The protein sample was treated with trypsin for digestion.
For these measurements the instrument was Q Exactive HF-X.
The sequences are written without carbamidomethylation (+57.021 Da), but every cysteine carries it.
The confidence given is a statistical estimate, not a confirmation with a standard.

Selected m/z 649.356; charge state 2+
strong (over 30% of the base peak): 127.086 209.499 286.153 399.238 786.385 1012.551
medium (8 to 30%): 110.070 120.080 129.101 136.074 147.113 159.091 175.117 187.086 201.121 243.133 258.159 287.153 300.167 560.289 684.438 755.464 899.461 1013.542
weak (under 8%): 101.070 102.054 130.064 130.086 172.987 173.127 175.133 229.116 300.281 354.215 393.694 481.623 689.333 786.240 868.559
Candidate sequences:
* VWLLPEGAAWR [secure]
Mods: none | Chemical formula: C63H92N16O14 | Calculated monoisotopic mass: 1296.6979 Da | Bond coverage: 6 of 10 | Measured neutral mass: 1296.697 Da | Stretches of unproven order: V1-W2, G7-W10
Annotated peaks: 175.117: y1 | 560.289: y5 | 689.333: y6 | 786.385: y7 | 393.694: y7^2 | 899.461: y8 | 1012.551: y9 | 286.153: b2 | 399.238: b3 | 258.159: a2 | 300.167: internal WL | 102.054: Imm-E | 159.091: Imm-W